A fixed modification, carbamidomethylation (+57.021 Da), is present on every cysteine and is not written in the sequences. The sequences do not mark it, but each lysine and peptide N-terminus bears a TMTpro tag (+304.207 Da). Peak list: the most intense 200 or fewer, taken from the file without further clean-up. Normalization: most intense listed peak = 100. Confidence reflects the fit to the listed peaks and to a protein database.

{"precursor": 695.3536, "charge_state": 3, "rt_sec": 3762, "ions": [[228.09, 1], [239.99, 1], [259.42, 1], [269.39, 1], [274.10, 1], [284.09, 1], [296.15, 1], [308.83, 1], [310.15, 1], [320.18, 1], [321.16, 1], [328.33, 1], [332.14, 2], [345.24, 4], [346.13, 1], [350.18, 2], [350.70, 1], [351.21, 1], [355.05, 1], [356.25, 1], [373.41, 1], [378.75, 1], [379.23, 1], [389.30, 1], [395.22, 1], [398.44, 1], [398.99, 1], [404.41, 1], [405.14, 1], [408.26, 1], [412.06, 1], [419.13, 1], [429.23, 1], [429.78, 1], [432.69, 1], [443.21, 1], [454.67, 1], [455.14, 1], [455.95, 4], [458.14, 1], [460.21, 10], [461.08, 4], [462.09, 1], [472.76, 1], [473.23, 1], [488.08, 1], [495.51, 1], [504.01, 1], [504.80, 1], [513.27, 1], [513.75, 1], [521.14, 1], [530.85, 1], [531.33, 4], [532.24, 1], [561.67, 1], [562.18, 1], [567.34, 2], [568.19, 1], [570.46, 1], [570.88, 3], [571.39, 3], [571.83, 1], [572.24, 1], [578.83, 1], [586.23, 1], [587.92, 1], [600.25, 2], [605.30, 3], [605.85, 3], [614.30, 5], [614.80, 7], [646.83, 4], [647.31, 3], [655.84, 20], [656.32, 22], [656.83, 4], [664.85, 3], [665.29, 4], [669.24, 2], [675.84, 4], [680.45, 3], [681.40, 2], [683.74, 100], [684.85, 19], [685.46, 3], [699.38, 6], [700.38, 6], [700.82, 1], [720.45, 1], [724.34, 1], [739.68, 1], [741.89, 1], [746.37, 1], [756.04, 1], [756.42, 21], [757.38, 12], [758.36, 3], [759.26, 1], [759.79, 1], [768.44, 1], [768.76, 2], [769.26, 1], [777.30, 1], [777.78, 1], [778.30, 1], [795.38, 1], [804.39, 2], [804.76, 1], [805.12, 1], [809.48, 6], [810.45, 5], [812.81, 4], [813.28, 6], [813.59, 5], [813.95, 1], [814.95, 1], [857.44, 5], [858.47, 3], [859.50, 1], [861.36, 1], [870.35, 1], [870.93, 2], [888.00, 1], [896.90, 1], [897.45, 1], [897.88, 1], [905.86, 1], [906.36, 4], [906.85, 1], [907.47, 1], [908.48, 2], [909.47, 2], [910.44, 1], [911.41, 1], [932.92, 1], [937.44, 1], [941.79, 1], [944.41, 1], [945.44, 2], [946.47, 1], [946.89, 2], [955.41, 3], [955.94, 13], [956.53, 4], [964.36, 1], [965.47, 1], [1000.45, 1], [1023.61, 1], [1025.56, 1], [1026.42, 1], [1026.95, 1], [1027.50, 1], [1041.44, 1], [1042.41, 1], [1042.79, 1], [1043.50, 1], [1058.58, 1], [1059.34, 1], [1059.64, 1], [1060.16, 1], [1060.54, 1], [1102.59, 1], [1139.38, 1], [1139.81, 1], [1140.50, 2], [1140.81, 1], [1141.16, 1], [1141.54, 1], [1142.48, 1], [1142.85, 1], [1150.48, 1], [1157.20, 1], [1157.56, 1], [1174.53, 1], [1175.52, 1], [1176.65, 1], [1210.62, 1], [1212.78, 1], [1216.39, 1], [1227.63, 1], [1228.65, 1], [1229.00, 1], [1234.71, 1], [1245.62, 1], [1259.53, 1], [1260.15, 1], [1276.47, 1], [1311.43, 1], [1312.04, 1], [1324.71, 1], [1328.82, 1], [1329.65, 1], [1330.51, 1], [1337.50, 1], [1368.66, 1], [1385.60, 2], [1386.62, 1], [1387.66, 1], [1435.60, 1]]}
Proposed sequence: VYLETDDSTGPAADAVR 99%
Mods: only the fixed ones
Precursor mass error: -0.2 ppm
Intensity explained: 29%
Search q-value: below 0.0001
Organism: Streptomyces formicae
Measured neutral mass: 2083.039 Da
What each peak is: 345.24: y3; 350.18: y7^2; 460.21: y4; 531.33: y5; 532.24: y5 M+1; 605.30: b8-18^2; 614.30: b8^2; 655.84: b9-18^2; 664.85: b9^2; 680.45: b3; 699.38: y7; 756.42: y8; 757.38: y8 M+1; 809.48: b4; 812.81: b13^2; 857.44: y9; 858.47: y9 M+1; 955.94: b16^2; 1140.50: b7; 1385.60: b10; 1386.62: b10 M+1

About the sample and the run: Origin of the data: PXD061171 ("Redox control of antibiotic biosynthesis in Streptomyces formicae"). Material from Streptomyces formicae was analysed. Conditions of this sample: material: whole-cell biomass; medium: SFM agar; time: 5 days growth. The proteins underwent trypsin digestion. Mass spectrometer Orbitrap Eclipse, fragmentation CID. The fragment scans are low resolution (about ±0.5 m/z).